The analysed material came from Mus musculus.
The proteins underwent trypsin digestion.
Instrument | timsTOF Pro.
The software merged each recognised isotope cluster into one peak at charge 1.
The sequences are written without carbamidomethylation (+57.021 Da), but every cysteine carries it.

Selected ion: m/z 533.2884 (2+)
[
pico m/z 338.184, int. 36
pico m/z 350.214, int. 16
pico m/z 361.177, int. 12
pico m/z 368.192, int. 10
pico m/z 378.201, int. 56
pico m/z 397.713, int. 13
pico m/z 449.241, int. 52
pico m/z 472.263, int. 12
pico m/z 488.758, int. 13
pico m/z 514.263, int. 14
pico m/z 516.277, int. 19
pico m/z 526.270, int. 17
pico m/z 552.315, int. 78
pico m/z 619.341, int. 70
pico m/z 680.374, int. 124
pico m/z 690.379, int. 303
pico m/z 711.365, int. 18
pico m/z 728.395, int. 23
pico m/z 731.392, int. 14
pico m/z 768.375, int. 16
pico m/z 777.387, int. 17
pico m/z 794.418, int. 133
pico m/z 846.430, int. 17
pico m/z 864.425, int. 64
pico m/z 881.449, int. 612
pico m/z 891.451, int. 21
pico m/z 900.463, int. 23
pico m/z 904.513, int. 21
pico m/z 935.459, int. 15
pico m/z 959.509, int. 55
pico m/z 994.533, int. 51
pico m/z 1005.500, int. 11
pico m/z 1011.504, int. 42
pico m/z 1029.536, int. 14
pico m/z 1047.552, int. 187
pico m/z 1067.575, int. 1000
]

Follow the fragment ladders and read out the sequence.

Precursor: m/z 533.2884; charge: 2+; neutral mass: 1064.562 Da.

Series: y; read from: C-terminus; start: water plus a proton (19.018):
y2 338.184: +319.166 = a mass that would fit R + Y
y? 552.315: +214.131 = a mass that would fit L/I + T
y? 680.374: +128.059 = Q
y? 794.418: +114.044 = N
y? 881.449: +87.031 = S
y? 994.533: +113.084 = L/I
Difference between MH+ and the last y ion: 71.04 = A

b series, reading in from the N-terminus, initial value a proton (1.007):
b? 514.263: +513.256 = an open gap
b? 728.395: +214.132 = a mass that would fit L/I + T
b? 891.451: +163.056 = Y
What remains between the final b ion and the whole peptide (MH+, less water)? 156.11 = R

So far the sequence reads ALSNQ[214.132 Da]YR, with masses in place of the unread parts. Each L may be isoleucine.

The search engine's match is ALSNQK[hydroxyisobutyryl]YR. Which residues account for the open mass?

K[hydroxyisobutyryl] weighs 214.132, for the gap of 214.132.
The whole peptide comes to 1064.561 Da, against 1064.562 measured.

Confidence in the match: probable, 90%
Ion assignments:
mz,ion
338.18,y2
368.19,b4-H2O
397.71,y5 2+
514.26,b5
552.32,y3
680.37,y4
711.37,b6-NH3
728.40,b6
777.39,y5-NH3
794.42,y5
864.43,y6-NH3
881.45,y6
891.45,b7
994.53,y7